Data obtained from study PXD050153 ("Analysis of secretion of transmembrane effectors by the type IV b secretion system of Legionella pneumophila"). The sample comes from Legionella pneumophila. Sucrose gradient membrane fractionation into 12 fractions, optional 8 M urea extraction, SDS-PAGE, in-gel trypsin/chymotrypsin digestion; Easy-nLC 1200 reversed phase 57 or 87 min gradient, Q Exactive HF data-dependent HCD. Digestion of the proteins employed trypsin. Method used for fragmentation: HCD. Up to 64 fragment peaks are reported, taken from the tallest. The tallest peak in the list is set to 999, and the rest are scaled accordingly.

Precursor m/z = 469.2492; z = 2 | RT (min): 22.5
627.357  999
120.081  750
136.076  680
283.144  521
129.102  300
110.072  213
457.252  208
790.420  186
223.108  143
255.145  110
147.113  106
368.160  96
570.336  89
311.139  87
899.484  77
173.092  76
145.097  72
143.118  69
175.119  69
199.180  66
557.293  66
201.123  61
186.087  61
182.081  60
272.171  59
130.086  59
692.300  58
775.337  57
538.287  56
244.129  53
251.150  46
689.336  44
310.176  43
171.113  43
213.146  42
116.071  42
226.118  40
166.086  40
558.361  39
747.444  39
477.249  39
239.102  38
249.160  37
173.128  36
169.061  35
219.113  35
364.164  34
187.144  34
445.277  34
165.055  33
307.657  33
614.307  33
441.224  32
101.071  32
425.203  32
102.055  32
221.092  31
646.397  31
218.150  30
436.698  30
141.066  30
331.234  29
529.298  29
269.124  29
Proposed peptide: FYGLGQPR
Assignment confidence: 0.99
Modifications: none; Precursor mass error: +2.2 ppm; Intensity explained: 62%; Measured neutral mass: 936.484 Da; Peptide ends: one end was not made by the enzyme; Stretches of unproven order: G5-Q6
Fragment ions:
| m/z | ion |
|---|---|
| 101.07 | immonium Q |
| 120.08 | immonium F |
| 136.08 | immonium Y |
| 143.12 | int(GL-CO) |
| 171.11 | int(GL) |
| 175.12 | y1 |
| 186.09 | int(GQ) |
| 221.09 | int(YG) |
| 226.12 | int(QP) |
| 255.15 | y2-NH3 |
| 272.17 | y2 |
| 283.14 | a2 |
| 311.14 | b2 |
| 368.16 | b3 |
| 457.25 | y4 |
| 570.34 | y5 |
| 627.36 | y6 |
| 790.42 | y7 |